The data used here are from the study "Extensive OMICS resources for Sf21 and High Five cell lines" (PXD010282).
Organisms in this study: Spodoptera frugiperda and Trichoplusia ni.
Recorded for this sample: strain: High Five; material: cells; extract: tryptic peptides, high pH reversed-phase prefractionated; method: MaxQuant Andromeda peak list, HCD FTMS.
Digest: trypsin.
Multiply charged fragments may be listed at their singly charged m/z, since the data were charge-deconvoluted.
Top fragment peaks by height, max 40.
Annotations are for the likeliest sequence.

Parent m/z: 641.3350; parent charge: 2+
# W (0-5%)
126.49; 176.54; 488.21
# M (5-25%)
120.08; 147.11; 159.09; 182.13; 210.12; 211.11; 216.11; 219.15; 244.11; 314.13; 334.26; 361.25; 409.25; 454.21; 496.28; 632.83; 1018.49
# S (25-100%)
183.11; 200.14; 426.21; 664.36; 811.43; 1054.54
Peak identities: {"y1+ +K": 147.11, "y3+ +YV": 409.25, "y4+ +S": 496.28, "y6+ +PA": 664.36, "y7+ +F": 811.43, "y9+ +GW": 1054.54, "b2-H2O+": 210.12, "b2-NH3+": 211.11, "b4-NH3+": 454.21, "b9-H2O+": 1018.49, "a2+": 200.14, "internal GW-CO": 216.11, "internal GW": 244.11, "immonium F": 120.08, "immonium W": 159.09}
Sequence: QVGWFPASYVK
Confidence in the match: high
Mods: none
Formula: C63H88N14O15
Theoretical neutral mass: 1280.6554 Da
Backbone bonds with an ion: 6 of 10
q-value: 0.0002